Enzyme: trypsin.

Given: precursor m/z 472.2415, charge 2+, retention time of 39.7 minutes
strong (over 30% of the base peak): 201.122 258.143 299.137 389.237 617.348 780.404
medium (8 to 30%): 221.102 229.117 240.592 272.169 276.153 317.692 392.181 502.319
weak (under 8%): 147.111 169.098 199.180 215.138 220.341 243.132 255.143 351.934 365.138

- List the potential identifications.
  1. YYDILEK: secure, 99%

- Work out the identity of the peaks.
  147.111	y1
201.122	int(DI-CO)
215.138	int(LE-CO)
229.117	int(DI)
243.132	int(LE)
258.143	y2-H2O
276.153	y2
299.137	a2
389.237	y3
392.181	int(YDI)
502.319	y4
617.348	y5
780.404	y6

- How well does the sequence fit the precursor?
  -1.5 ppm, based on a calculated m/z of 472.2422.